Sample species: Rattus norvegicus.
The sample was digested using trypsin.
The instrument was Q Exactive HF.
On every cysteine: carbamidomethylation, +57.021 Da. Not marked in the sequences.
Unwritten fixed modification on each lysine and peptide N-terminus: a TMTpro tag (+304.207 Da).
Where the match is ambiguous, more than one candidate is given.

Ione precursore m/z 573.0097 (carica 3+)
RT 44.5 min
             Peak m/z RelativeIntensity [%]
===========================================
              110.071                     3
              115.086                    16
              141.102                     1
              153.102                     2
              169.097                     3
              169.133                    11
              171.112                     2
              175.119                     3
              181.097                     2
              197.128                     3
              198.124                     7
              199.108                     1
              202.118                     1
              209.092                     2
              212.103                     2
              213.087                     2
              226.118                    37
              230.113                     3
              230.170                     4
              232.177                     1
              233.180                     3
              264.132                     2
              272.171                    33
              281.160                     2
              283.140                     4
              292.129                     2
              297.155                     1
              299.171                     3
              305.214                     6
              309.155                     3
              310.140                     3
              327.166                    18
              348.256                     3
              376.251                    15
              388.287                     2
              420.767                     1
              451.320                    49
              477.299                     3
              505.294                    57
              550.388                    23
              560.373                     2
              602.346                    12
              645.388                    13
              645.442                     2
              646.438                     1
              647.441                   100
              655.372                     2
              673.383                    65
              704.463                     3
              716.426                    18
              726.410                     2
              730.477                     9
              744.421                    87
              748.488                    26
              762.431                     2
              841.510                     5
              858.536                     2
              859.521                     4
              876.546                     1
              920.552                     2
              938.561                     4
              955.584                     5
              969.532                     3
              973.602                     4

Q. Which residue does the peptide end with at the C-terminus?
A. That is lysine (K).

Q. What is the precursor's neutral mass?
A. First m/z − 1.00728, then × 3: 1716.007 Da.

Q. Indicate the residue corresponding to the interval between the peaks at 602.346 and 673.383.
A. For a gap of 71.037, the match is alanine (A), with residue mass 71.037.

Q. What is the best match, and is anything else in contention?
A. AEPAAPQTPVK
Estimated confidence: confident, 99%

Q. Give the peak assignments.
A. 141.10 (internal PA-CO), 169.10 (internal PA), 169.13 (internal PV-CO), 171.11 (internal TP-CO), 181.10 (internal TP-H2O), 197.13 (internal PV), 198.12 (internal PQ-CO), 199.11 (internal TP), 202.12 (internal QT-CO), 212.10 (internal QT-H2O), 226.12 (internal PQ), 230.11 (internal QT), 297.16 (internal APQ), 305.21 (intact tag), 309.16 (internal PQT-H2O), 327.17 (internal PQT), 348.26 (a1), 376.25 (b1), 451.32 (y1), 477.30 (a2), 505.29 (b2), 550.39 (y2), 602.35 (b3), 645.39 (a4), 647.44 (y3), 655.37 (b4-H2O), 673.38 (b4), 716.43 (a5), 726.41 (b5-H2O), 730.48 (y4-H2O), 744.42 (b5), 748.49 (y4), 858.54 (y5-H2O), 859.52 (y5-NH3), 876.55 (y5), 955.58 (y6-H2O), 969.53 (b7), 973.60 (y6)